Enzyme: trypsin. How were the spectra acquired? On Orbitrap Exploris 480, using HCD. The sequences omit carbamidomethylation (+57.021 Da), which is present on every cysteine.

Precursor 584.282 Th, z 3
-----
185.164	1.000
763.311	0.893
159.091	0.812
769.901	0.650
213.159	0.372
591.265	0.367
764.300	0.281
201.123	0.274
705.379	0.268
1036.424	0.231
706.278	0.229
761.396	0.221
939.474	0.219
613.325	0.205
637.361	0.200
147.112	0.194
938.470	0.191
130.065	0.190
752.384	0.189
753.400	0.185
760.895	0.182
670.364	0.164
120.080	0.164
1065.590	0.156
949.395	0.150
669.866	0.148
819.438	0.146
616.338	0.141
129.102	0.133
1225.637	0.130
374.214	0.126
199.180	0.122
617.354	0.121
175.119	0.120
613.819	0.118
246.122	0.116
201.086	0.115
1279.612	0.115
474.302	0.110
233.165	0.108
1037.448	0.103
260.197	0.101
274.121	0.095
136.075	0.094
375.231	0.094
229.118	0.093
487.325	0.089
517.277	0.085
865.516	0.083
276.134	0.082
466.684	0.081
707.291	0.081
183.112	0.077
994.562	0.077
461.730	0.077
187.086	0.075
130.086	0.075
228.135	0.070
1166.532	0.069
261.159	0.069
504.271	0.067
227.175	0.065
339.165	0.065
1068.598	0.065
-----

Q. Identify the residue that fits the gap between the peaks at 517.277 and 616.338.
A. The residue matching the gap of 99.061 is valine (V), residue mass 99.068.

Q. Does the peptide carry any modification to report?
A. No, none to report.

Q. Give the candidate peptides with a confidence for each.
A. IFQAGVVSWGDGCAQR
Confidence: 99%

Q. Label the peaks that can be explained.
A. y1 at 175.119 | y3 at 374.214 | y5 at 591.265 | y7 at 763.311 | y8 at 949.395 | y9 at 1036.424 | b2 at 261.159 | b5 at 517.277 | b6 at 616.338 | y8-NH3^2 at 466.684 | a2 at 233.165 | internal-AGV at 228.135 | immonium F at 120.080 | immonium W at 159.091
Likely co-fragmented peptide: EVWDYVTVR [z=2] - b2 at 229.118 | y3 at 375.231 | y4 at 474.302 | y5 at 637.361 | y7 at 938.470